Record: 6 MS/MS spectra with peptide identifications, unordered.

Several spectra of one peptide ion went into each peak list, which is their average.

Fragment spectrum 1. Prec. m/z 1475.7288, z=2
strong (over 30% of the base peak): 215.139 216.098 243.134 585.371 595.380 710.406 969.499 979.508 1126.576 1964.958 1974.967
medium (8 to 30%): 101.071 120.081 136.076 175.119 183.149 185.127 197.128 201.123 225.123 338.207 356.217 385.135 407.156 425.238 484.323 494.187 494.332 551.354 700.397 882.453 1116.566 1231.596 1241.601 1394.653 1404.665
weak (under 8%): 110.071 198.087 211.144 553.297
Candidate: ELVEMEVRELLSQYDFPGDDTPIVR
How sure: good, 90%
Peak annotations:
  175.12 y1 +R
  484.32 y4 +PIV
  585.37 y5 +T
  700.40 y6 +D
  969.50 y9 +PGD
  1116.57 y10 +F
  1231.60 y11 +D
  1394.65 y12 +Y
  1964.96 y17
  243.13 b2 +EL
  225.12 b2-H2O
  215.14 a2
  338.21 internal-ELL-H2O
  356.22 internal-ELL
  385.14 internal-PGDD
  407.16 internal-QYD
  494.19 internal-SQYD
  101.07 imm Q
  120.08 imm F
  136.08 imm Y

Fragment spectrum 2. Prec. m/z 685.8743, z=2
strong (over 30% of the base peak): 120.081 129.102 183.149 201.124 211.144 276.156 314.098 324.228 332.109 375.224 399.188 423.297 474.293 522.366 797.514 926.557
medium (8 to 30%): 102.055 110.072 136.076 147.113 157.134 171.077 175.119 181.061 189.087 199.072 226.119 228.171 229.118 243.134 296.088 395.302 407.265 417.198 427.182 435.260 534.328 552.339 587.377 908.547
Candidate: ESDIEPLIVVKE
How sure: firm, 99%
Peak annotations:
  276.16 y2 +KE
  375.22 y3 +V
  474.29 y4 +V
  587.38 y5 +I
  797.51 y7 +PL
  926.56 y8 +E
  332.11 b3 +ESD
  908.55 y8-H2O
  199.07 b2-H2O
  314.10 b3-H2O
  427.18 b4-H2O
  102.06 a1
  189.09 a2
  324.23 internal-PLI
  423.30 internal-PLIV
  522.37 internal-PLIVV

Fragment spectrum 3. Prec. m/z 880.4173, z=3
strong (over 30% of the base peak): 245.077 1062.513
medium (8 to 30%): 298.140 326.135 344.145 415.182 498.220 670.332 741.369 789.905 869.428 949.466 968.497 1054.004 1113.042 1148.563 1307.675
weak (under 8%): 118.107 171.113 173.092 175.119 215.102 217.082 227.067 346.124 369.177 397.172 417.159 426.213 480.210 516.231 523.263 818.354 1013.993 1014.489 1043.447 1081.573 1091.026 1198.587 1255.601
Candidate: EDVATPEGFDRDPELVQAFYNAR
How sure: firm, 99%
Peak annotations:
  175.12 y1 +R
  523.26 y4 +YNA
  670.33 y5 +F
  741.37 y6 +A
  869.43 y7 +Q
  968.50 y8 +V
  1081.57 y9 +L
  1307.68 y11 +PE
  789.91 y13++ +RD
  949.47 y16++ +GFD
  1013.99 y17++ +E
  1062.51 y18++ +P
  1113.04 y19++ +T
  1148.56 y20++ +A
  1255.60 y22++ +DV
  245.08 b2 +ED
  344.15 b3 +V
  415.18 b4 +A
  516.23 b5 +T
  1054.00 y18-NH3++
  227.07 b2-H2O
  326.14 b3-H2O
  397.17 b4-H2O
  498.22 b5-H2O
  217.08 a2
  171.11 internal-VA
  173.09 internal-AT
  215.10 internal-DV
  1014.49 y17++ M+1

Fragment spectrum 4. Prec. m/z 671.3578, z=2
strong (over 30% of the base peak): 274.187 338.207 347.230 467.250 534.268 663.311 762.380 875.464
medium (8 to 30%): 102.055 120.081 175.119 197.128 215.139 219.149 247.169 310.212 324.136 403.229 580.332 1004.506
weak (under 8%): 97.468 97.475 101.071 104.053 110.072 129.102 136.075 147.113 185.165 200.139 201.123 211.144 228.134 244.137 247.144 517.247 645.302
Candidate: E(pyro)LLELVEMEVR
How sure: firm, 99%
Peak annotations:
  175.12 y1 +R
  274.19 y2 +V
  403.23 y3 +E
  534.27 y4 +M
  663.31 y5 +E
  762.38 y6 +V
  875.46 y7 +L
  1004.51 y8 +E
  338.21 b3 +E(pyro)LL
  467.25 b4 +E
  580.33 b5 +L
  517.25 y4-NH3
  645.30 y5-H2O
  197.13 a2
  310.21 a3
  102.06 imm E
  104.05 imm M

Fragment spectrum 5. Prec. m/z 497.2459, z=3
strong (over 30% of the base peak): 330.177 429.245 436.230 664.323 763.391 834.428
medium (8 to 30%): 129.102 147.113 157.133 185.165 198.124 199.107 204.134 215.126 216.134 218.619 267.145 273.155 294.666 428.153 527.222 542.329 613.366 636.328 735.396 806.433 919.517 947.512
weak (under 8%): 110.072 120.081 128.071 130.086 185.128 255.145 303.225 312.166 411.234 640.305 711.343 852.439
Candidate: E(pyro)PARPM(ox)VAIVGGS(ph)K
How sure: firm, 99%
Peak annotations:
  147.11 y1 +K
  428.15 y4 +GGS(ph)
  527.22 y5 +V
  640.31 y6 +I
  711.34 y7 +A
  436.23 b4
  218.62 b4++
  267.15 b5++ +P
  129.10 y1-H2O
  130.09 y1-NH3
  216.13 y2-H3PO4
  273.16 y3-H3PO4
  330.18 y4-H3PO4
  429.25 y5-H3PO4
  215.13 y5-H3PO4++
  542.33 y6-H3PO4
  613.37 y7-H3PO4
  157.13 internal-AI-CO
  185.13 internal-AI

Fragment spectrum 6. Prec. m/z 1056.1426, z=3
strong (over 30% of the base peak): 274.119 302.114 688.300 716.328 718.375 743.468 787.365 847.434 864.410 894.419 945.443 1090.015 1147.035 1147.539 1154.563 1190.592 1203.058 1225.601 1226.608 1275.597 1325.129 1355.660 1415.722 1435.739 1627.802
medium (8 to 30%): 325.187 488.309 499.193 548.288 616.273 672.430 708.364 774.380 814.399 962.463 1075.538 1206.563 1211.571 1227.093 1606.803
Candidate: DWSQVEQN(deam)PFFC(cam)PDPDKIDALDELMR
How sure: good, 90%
Peak annotations:
  548.29 y4
  847.43 y7 +ALD
  962.46 y8 +D
  1075.54 y9 +I
  1415.72 y12 +PDK
  708.36 y12++
  1627.80 y14 +PD
  814.40 y14++
  894.42 y15++ +C(cam)
  1090.02 y18++ +PFF
  1147.54 y19++ +N(deam)
  302.11 b2 +DW
  616.27 b5 +SQV
  945.44 y8-NH3
  499.19 b4-H2O
  274.12 a2

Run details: The sample under study is from Escherichia coli. Fragmentation mode: HCD.